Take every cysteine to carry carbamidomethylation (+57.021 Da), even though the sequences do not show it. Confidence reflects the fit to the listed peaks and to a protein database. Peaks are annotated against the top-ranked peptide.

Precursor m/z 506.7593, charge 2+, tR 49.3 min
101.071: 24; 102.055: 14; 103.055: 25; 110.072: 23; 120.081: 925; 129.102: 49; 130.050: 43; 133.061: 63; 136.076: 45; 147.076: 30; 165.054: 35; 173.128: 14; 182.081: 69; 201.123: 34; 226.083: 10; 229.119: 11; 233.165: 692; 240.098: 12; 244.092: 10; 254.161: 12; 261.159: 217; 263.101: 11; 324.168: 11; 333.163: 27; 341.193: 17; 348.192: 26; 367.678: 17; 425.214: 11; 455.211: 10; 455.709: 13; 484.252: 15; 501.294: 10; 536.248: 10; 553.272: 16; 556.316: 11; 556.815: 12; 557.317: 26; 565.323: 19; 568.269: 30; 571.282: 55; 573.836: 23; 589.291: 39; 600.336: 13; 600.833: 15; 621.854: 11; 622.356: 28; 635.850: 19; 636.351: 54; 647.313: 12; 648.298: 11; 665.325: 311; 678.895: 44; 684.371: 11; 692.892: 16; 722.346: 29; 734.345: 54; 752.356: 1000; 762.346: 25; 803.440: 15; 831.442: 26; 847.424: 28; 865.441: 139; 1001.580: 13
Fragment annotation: 182.081 = y1+ +Y; 568.269 = y4+ +RTE; 665.325 = y5+ +P; 333.163 = y5++; 752.356 = y6+ +S; 865.441 = y7+ +L; 261.159 = b2+ +FL; 348.192 = b3+ +S; 831.442 = b7+; 647.313 = y5-H2O+; 648.298 = y5-NH3+; 734.345 = y6-H2O+; 367.678 = y6-H2O++; 847.424 = y7-H2O+; 233.165 = a2+; 803.440 = a7+; 173.128 = internal LS-CO; 201.123 = internal LS; 254.161 = internal PR; 341.193 = internal SPR; 484.252 = internal PRTE; 102.055 = immonium E; 120.081 = immonium F; 136.076 = immonium Y
ID: FLSPRTEY (confident, 99%)
Modifications: none
Molecular formula: C47H69N11O14
Share of listed intensity explained: 81%
Bonds covered: 5 of 7
Observed mass: 1011.504 Da

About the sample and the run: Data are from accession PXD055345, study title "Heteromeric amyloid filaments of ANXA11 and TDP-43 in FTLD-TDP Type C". This sample is of Homo sapiens origin. Digestion: chymotrypsin. Instrument: Q Exactive Plus (fragmentation by HCD).